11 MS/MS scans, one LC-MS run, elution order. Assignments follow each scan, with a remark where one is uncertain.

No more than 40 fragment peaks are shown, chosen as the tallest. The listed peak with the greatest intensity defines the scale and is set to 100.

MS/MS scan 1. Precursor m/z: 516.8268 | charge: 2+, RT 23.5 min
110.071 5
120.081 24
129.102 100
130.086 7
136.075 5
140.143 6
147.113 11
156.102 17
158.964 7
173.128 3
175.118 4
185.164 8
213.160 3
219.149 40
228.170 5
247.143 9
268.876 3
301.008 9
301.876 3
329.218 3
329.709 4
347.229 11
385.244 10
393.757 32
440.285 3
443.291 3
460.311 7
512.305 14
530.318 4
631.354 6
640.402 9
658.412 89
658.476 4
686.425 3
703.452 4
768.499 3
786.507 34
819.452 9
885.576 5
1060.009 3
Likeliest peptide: FVKPTLK(lac)K (0.90)
Theoretical neutral mass: 1031.6379 Da
Neutral mass: 1031.639 Da
Peak annotations:
110.071 5 n/a
120.081 24 imm F
129.102 100 y1-H2O
130.086 7 y1-NH3
136.075 5 n/a
140.143 6 n/a
147.113 11 y1
156.102 17 n/a
158.964 7 n/a
173.128 3 n/a
175.118 4 n/a
185.164 8 n/a
213.160 3 n/a
219.149 40 a2
228.170 5 int(VK)
247.143 9 b2
268.876 3 n/a
301.008 9 n/a
301.876 3 n/a
329.218 3 y2-H2O
329.709 4 y5++
347.229 11 y2
385.244 10 y6-NH3++
393.757 32 y6++
440.285 3 int(KPTL)
443.291 3 y7++
460.311 7 y3
512.305 14 int(PTLK(lac))
530.318 4 n/a
631.354 6 n/a
640.402 9 y5-H2O
658.412 89 y5
658.476 4 n/a
686.425 3 b6
703.452 4 n/a
768.499 3 y6-H2O
786.507 34 y6
819.452 9 n/a
885.576 5 y7
1060.009 3 n/a

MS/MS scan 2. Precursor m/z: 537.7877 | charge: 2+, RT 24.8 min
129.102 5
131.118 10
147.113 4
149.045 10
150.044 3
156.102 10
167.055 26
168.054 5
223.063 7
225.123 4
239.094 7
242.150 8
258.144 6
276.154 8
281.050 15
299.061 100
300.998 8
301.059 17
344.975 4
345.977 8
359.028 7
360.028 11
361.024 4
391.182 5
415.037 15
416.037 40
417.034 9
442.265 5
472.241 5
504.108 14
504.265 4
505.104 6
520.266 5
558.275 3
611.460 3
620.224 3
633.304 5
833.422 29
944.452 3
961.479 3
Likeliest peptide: LQK(lac)ELDEK (0.90)
Theoretical neutral mass: 1073.5605 Da
Neutral mass: 1073.561 Da
Peak annotations:
129.102 5 y1-H2O
131.118 10 n/a
147.113 4 y1
149.045 10 n/a
150.044 3 n/a
156.102 10 n/a
167.055 26 n/a
168.054 5 n/a
223.063 7 n/a
225.123 4 b2-NH3
239.094 7 n/a
242.150 8 b2
258.144 6 y2-H2O
276.154 8 y2
281.050 15 n/a
299.061 100 n/a
300.998 8 n/a
301.059 17 n/a
344.975 4 n/a
345.977 8 n/a
359.028 7 n/a
360.028 11 n/a
361.024 4 n/a
391.182 5 y3
415.037 15 n/a
416.037 40 n/a
417.034 9 n/a
442.265 5 b3
472.241 5 y7-H2O++
504.108 14 n/a
504.265 4 y4
505.104 6 n/a
520.266 5 n/a
558.275 3 int(K(lac)ELD)
611.460 3 n/a
620.224 3 n/a
633.304 5 y5
833.422 29 y6
944.452 3 y7-NH3
961.479 3 y7

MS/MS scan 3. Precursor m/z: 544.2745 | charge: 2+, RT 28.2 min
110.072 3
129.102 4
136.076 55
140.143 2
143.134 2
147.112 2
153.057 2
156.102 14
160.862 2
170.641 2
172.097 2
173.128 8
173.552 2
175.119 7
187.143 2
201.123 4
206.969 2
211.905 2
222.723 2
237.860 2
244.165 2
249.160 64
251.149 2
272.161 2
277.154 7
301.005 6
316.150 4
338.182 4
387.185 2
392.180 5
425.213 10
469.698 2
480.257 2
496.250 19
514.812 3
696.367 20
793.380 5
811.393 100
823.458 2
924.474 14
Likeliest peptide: YIDK(lac)ASYR (0.90)
Theoretical neutral mass: 1086.5346 Da
Neutral mass: 1086.534 Da
Peak annotations:
110.072 3 n/a
129.102 4 n/a
136.076 55 imm Y
140.143 2 n/a
143.134 2 n/a
147.112 2 n/a
153.057 2 n/a
156.102 14 n/a
160.862 2 n/a
170.641 2 n/a
172.097 2 n/a
173.128 8 n/a
173.552 2 n/a
175.119 7 y1
187.143 2 n/a
201.123 4 n/a
206.969 2 n/a
211.905 2 n/a
222.723 2 n/a
237.860 2 n/a
244.165 2 int(K(lac)A-CO)
249.160 64 a2
251.149 2 n/a
272.161 2 int(K(lac)A)
277.154 7 b2
301.005 6 n/a
316.150 4 int(DK(lac))
338.182 4 y2
387.185 2 int(DK(lac)A)
392.180 5 b3
425.213 10 y3
469.698 2 n/a
480.257 2 n/a
496.250 19 y4
514.812 3 n/a
696.367 20 y5
793.380 5 y6-H2O
811.393 100 y6
823.458 2 n/a
924.474 14 y7

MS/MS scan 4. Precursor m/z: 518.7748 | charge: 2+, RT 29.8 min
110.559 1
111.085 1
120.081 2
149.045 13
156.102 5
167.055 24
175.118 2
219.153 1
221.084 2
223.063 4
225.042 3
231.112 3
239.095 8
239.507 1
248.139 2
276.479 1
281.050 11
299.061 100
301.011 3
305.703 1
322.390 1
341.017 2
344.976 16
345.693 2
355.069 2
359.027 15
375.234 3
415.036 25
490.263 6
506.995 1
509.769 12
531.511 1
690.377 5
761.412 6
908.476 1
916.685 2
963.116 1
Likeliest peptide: QFAK(lac)DSIR (0.40)
Neutral mass: 1035.535 Da
Peak annotations:
110.559 1 n/a
111.085 1 n/a
120.081 2 imm F
149.045 13 n/a
156.102 5 n/a
167.055 24 n/a
175.118 2 y1
219.153 1 n/a
221.084 2 n/a
223.063 4 n/a
225.042 3 n/a
231.112 3 n/a
239.095 8 n/a
239.507 1 n/a
248.139 2 a2
276.479 1 n/a
281.050 11 n/a
299.061 100 n/a
301.011 3 n/a
305.703 1 n/a
322.390 1 n/a
341.017 2 n/a
344.976 16 n/a
345.693 2 y5++
355.069 2 n/a
359.027 15 n/a
375.234 3 y3
415.036 25 n/a
490.263 6 y4
506.995 1 n/a
509.769 12 precursor-H2O++
531.511 1 n/a
690.377 5 y5
761.412 6 y6
908.476 1 y7
916.685 2 n/a
963.116 1 n/a

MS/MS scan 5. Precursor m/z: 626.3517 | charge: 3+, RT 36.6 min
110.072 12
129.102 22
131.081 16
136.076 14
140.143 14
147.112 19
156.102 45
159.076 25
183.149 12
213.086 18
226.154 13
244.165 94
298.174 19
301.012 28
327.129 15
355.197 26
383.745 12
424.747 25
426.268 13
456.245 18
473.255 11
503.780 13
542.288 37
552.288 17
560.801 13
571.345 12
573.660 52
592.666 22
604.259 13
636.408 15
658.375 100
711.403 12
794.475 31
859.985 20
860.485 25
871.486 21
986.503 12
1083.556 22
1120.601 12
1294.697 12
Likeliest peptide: TGPK(lac)KPLPDNVSVVEPK (0.90)
Theoretical neutral mass: 1876.0306 Da
Neutral mass: 1876.033 Da
Peak annotations:
110.072 12 n/a
129.102 22 y1-H2O
131.081 16 a2
136.076 14 n/a
140.143 14 n/a
147.112 19 y1
156.102 45 n/a
159.076 25 b2
183.149 12 n/a
213.086 18 int(PD)
226.154 13 y2-H2O
244.165 94 y2
298.174 19 int(PK(lac))
301.012 28 n/a
327.129 15 int(PDN)
355.197 26 y3-H2O
383.745 12 n/a
424.747 25 n/a
426.268 13 int(PK(lac)K)
456.245 18 b4
473.255 11 n/a
503.780 13 b9++
542.288 37 y10++
552.288 17 b10-NH3++
560.801 13 b10++
571.345 12 y5
573.660 52 y15+++
592.666 22 y16+++
604.259 13 n/a
636.408 15 int(PK(lac)KPL)
658.375 100 y6
711.403 12 y13++
794.475 31 b7
859.985 20 y15++
860.485 25 y15++ iso1
871.486 21 y8
986.503 12 y9
1083.556 22 y10
1120.601 12 b10
1294.697 12 n/a

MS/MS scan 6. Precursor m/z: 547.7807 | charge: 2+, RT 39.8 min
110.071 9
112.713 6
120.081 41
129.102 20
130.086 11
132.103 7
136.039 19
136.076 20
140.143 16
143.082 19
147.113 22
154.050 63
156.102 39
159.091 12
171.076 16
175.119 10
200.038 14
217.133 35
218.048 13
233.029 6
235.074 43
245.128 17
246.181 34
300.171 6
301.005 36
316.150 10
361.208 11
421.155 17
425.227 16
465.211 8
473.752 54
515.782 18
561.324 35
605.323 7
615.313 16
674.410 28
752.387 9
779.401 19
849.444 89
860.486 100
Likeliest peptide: SM(ox)WLK(lac)DVK (0.90)
Theoretical neutral mass: 1093.5478 Da
Neutral mass: 1093.547 Da
Peak annotations:
110.071 9 n/a
112.713 6 n/a
120.081 41 n/a
129.102 20 y1-H2O
130.086 11 y1-NH3
132.103 7 n/a
136.039 19 n/a
136.076 20 n/a
140.143 16 n/a
143.082 19 n/a
147.113 22 y1
154.050 63 n/a
156.102 39 n/a
159.091 12 imm W
171.076 16 b2-CH4SO
175.119 10 n/a
200.038 14 n/a
217.133 35 n/a
218.048 13 n/a
233.029 6 n/a
235.074 43 b2
245.128 17 n/a
246.181 34 y2
300.171 6 n/a
301.005 36 n/a
316.150 10 n/a
361.208 11 y3
421.155 17 b3
425.227 16 n/a
465.211 8 n/a
473.752 54 n/a
515.782 18 precursor-CH4SO++
561.324 35 y4
605.323 7 n/a
615.313 16 int(WLK(lac)D)
674.410 28 y5
752.387 9 n/a
779.401 19 n/a
849.444 89 n/a
860.486 100 y6

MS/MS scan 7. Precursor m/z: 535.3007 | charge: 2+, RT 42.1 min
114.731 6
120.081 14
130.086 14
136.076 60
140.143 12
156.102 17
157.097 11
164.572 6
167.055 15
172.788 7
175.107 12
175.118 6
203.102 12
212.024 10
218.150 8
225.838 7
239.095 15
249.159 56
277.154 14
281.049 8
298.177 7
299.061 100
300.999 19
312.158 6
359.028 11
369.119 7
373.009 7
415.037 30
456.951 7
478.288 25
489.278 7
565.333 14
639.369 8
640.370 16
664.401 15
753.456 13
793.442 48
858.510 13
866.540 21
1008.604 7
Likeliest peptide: YIEVFK(lac)AK (0.90)
Theoretical neutral mass: 1068.5855 Da
Neutral mass: 1068.587 Da
Peak annotations:
114.731 6 n/a
120.081 14 imm F
130.086 14 y1-NH3
136.076 60 imm Y
140.143 12 n/a
156.102 17 n/a
157.097 11 n/a
164.572 6 n/a
167.055 15 n/a
172.788 7 n/a
175.107 12 n/a
175.118 6 n/a
203.102 12 n/a
212.024 10 n/a
218.150 8 y2
225.838 7 n/a
239.095 15 n/a
249.159 56 a2
277.154 14 b2
281.049 8 n/a
298.177 7 n/a
299.061 100 n/a
300.999 19 n/a
312.158 6 n/a
359.028 11 n/a
369.119 7 n/a
373.009 7 n/a
415.037 30 n/a
456.951 7 n/a
478.288 25 n/a
489.278 7 n/a
565.333 14 y4
639.369 8 n/a
640.370 16 n/a
664.401 15 y5
753.456 13 n/a
793.442 48 y6
858.510 13 n/a
866.540 21 n/a
1008.604 7 n/a

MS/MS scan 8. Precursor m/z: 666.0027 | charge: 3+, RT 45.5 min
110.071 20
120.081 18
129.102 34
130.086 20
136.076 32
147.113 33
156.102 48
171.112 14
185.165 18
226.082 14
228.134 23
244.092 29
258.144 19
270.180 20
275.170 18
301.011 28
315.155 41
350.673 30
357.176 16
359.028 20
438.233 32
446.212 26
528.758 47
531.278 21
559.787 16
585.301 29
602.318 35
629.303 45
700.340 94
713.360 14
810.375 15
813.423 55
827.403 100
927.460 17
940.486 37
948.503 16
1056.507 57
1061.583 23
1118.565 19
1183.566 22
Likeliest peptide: HYQK(lac)ALNEINQFYQK (0.90)
Theoretical neutral mass: 1994.9850 Da
Neutral mass: 1994.986 Da
Peak annotations:
110.071 20 imm H
120.081 18 imm F
129.102 34 y1-H2O
130.086 20 y1-NH3
136.076 32 imm Y
147.113 33 y1
156.102 48 n/a
171.112 14 n/a
185.165 18 n/a
226.082 14 int(NE-H2O)
228.134 23 int(LN)
244.092 29 int(NE)
258.144 19 y2-NH3
270.180 20 n/a
275.170 18 y2
301.011 28 n/a
315.155 41 b4++
350.673 30 b5++
357.176 16 int(LNE)
359.028 20 n/a
438.233 32 y3
446.212 26 n/a
528.758 47 b8++
531.278 21 n/a
559.787 16 n/a
585.301 29 y4
602.318 35 n/a
629.303 45 b4
700.340 94 b5
713.360 14 y5
810.375 15 y6-NH3
813.423 55 b6
827.403 100 y6
927.460 17 b7
940.486 37 y7
948.503 16 n/a
1056.507 57 b8
1061.583 23 n/a
1118.565 19 n/a
1183.566 22 y9

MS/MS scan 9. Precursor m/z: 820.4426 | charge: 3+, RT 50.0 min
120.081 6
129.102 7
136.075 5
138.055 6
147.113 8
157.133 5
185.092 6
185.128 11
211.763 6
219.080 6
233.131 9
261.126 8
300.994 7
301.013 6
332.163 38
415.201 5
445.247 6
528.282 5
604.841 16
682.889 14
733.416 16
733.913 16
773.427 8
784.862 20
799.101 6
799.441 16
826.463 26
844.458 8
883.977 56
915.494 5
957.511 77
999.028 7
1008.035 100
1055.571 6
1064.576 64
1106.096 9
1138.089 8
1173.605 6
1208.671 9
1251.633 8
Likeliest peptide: IAM(ox)LTFDK(cm)TRPPVAAGATGLAQR (0.75)
Neutral mass: 2458.306 Da
Peak annotations:
120.081 6 imm F
129.102 7 n/a
136.075 5 n/a
138.055 6 n/a
147.113 8 n/a
157.133 5 a2
185.092 6 n/a
185.128 11 b2
211.763 6 n/a
219.080 6 int(AM(ox))
233.131 9 int(M(ox)L-CO)
261.126 8 int(M(ox)L)
300.994 7 n/a
301.013 6 n/a
332.163 38 b3
415.201 5 n/a
445.247 6 b4
528.282 5 b5-H2O
604.841 16 y13++
682.889 14 y14++
733.416 16 y15++
733.913 16 y15++ iso1
773.427 8 y8
784.862 20 n/a
799.101 6 precursor-CH4SO+++
799.441 16 precursor-CH4SO+++ iso1
826.463 26 y16++
844.458 8 y9
883.977 56 y17++
915.494 5 y10
957.511 77 y18++
999.028 7 y19-H2O++
1008.035 100 y19++
1055.571 6 y20-H2O++
1064.576 64 y20++
1106.096 9 y21-CH4SO++
1138.089 8 y21++
1173.605 6 y22++
1208.671 9 y13
1251.633 8 b10

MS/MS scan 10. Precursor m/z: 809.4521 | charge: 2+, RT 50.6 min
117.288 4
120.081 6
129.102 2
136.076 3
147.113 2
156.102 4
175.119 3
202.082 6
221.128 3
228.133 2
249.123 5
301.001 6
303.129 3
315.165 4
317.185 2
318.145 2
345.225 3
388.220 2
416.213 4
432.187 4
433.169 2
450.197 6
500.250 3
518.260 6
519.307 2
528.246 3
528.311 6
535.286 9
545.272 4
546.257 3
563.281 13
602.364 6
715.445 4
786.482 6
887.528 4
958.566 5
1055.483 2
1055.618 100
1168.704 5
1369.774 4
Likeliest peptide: FTSNLPATAIGK(lac)GIR (0.90)
Theoretical neutral mass: 1616.8886 Da
Neutral mass: 1616.890 Da
Peak annotations:
117.288 4 n/a
120.081 6 imm F
129.102 2 n/a
136.076 3 n/a
147.113 2 n/a
156.102 4 n/a
175.119 3 y1
202.082 6 int(SN)
221.128 3 a2
228.133 2 int(NL)
249.123 5 b2
301.001 6 n/a
303.129 3 int(TSN)
315.165 4 int(SNL)
317.185 2 n/a
318.145 2 b3-H2O
345.225 3 y3
388.220 2 n/a
416.213 4 int(TSNL)
432.187 4 b4-H2O
433.169 2 b4-NH3
450.197 6 b4
500.250 3 n/a
518.260 6 n/a
519.307 2 y10-H2O++
528.246 3 n/a
528.311 6 y10++
535.286 9 a5
545.272 4 b5-H2O
546.257 3 b5-NH3
563.281 13 b5
602.364 6 y5
715.445 4 y6
786.482 6 y7
887.528 4 y8
958.566 5 y9
1055.483 2 n/a
1055.618 100 y10
1168.704 5 y11
1369.774 4 y13

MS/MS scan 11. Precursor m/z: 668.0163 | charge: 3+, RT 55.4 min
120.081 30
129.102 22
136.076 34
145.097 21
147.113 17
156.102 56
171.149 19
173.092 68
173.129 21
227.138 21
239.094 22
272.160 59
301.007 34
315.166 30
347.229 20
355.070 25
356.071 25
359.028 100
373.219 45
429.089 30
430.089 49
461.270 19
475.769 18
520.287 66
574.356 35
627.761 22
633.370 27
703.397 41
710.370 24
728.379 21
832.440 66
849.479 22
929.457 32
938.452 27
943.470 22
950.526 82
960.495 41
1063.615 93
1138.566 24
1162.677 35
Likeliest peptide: EKEDLISNLQEELNK(lac)K (0.90)
Theoretical neutral mass: 2001.0266 Da
Neutral mass: 2001.027 Da
Peak annotations:
120.081 30 n/a
129.102 22 y1-H2O
136.076 34 n/a
145.097 21 n/a
147.113 17 y1
156.102 56 n/a
171.149 19 n/a
173.092 68 n/a
173.129 21 n/a
227.138 21 n/a
239.094 22 n/a
272.160 59 n/a
301.007 34 n/a
315.166 30 int(ISN)
347.229 20 y2
355.070 25 n/a
356.071 25 n/a
359.028 100 n/a
373.219 45 n/a
429.089 30 n/a
430.089 49 n/a
461.270 19 y3
475.769 18 n/a
520.287 66 n/a
574.356 35 y4
627.761 22 n/a
633.370 27 n/a
703.397 41 y5
710.370 24 b6-H2O
728.379 21 b6
832.440 66 y6
849.479 22 n/a
929.457 32 b8
938.452 27 n/a
943.470 22 y7-NH3
950.526 82 n/a
960.495 41 y7
1063.615 93 n/a
1138.566 24 n/a
1162.677 35 n/a

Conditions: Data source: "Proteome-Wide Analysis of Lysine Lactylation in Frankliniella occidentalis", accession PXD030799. Sampled organism(s): Frankliniella sp. BIOUG14947-G11. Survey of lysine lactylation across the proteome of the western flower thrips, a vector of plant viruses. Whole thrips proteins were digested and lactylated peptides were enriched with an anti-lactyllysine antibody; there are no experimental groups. Recorded for this sample: material: whole insect; extract: anti-lactyllysine immunoaffinity enrichment. The digest was prepared with trypsin. Acquisition details: instrument Q Exactive HF, fragmentation HCD.